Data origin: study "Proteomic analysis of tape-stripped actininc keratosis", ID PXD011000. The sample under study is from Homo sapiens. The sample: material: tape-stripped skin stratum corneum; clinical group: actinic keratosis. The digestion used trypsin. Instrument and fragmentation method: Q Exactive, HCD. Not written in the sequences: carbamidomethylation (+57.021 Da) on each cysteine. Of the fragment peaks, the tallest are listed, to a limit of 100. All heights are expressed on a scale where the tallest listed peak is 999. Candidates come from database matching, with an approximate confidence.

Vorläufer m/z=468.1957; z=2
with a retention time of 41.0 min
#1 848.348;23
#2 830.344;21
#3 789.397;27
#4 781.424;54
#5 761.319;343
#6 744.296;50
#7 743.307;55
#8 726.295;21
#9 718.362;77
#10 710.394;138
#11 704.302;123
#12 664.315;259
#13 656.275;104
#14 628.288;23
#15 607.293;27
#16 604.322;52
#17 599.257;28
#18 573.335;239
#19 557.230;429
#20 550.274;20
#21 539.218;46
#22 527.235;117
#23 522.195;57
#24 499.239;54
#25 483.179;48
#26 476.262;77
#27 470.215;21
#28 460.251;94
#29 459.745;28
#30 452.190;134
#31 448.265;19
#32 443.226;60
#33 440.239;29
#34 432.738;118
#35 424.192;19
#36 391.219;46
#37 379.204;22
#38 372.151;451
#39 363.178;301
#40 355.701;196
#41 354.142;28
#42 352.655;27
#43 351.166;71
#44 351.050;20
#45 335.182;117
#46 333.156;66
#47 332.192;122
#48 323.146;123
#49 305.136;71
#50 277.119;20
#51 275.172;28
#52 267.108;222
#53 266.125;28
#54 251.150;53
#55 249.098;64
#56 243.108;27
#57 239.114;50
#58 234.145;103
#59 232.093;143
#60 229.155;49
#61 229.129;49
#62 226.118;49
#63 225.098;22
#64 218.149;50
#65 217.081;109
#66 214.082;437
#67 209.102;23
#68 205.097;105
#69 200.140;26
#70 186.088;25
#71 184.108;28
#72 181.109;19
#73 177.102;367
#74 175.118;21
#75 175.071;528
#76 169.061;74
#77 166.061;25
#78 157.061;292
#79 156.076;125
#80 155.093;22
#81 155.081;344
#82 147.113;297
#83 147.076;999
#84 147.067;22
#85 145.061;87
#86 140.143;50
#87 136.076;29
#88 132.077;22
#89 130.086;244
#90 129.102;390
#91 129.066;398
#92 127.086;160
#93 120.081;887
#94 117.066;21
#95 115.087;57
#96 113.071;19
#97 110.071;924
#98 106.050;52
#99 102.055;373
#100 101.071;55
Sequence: SSGFGQHES
How sure: 99%
Close rivals: none found
Chemical formula: C38H54N12O16
Theoretical neutral mass: 934.3781 Da
Precursor mass error: -1.3 ppm
Explained intensity: 58%
Bond coverage: 6 of 8
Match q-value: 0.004
Organism: Homo sapiens
Precursor neutral mass: 934.377 Da
Order taken from the database: G5-Q6, H7-E8
Annotation:
ion	m/z
imm(Q)	101.071
imm(E)	102.055
y1	106.050
imm(H)	110.071
int. SG-CO	117.066
imm(F)	120.081
int. SG	145.061
a2	147.076
b2-H2O	157.061
b2	175.071
int. GF-CO	177.102
int. GQ	186.088
int. GF	205.097
b3-H2O	214.082
y2-H2O	217.081
b3	232.093
int. HE-CO	239.114
int. HE-H2O	249.098
int. QH	266.125
int. HE	267.108
int. GQH	323.146
int. FGQ	333.156
y6^2	352.655
y3-H2O	354.142
y3	372.151
int. GQHE	452.190
int. FGQH	470.215
y4-NH3	483.179
y5-H2O	539.218
y5	557.230
y6	704.302
y7-H2O	743.307
y7-NH3	744.296
y7	761.319
b8	830.344
y8	848.348